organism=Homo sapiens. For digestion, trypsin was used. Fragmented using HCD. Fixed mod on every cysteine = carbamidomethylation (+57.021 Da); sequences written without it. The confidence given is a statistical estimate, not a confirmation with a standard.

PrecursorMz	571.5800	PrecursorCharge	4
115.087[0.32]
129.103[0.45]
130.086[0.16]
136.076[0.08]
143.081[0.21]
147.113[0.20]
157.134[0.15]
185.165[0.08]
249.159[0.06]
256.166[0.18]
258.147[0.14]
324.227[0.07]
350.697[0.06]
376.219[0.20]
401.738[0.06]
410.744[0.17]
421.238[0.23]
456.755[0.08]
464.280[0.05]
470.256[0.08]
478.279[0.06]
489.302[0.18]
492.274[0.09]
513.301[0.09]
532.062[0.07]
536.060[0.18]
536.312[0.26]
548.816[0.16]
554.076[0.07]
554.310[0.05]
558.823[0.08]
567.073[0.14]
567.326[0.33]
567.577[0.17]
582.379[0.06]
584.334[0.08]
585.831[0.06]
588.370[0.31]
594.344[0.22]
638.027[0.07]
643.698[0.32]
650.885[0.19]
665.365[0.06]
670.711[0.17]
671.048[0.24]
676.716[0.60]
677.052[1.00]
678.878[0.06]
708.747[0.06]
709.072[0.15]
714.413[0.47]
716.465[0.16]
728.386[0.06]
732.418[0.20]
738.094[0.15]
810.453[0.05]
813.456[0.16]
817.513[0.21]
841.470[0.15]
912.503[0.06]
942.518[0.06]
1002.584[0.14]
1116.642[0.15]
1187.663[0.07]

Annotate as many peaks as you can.
y1	147.113
y3	376.219
y4	489.302
y5	588.370
y6	716.465
y7	817.513
y9	1002.584
y10	1116.642
y10(2+)	558.823
y11	1187.663
y11(2+)	594.344
y12(2+)	650.885
y13(2+)	732.418
y17(3+)	643.698
y18(3+)	676.716
y19(3+)	714.413
y19(4+)	536.060
y20(3+)	738.094
b2	143.081
b3	256.166
b6	582.379
b8(2+)	410.744
b9(2+)	492.274
b10(2+)	548.816
b11(2+)	584.334
y1-H2O	129.103
y1-NH3	130.086
y2-NH3	258.147
y8-H2O(2+)	464.280
y11-NH3(2+)	585.831
b8-H2O(2+)	401.738
a2	115.087
p-H2O(4+)	567.073
p-NH3(4+)	567.326
Imm-Y	136.076
y19(4+)+i	536.312
p-NH3(4+)+i	567.577
y18(3+)+i	677.052

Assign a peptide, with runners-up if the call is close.
AAIVARHTYLANGQTKVLTQK, 99%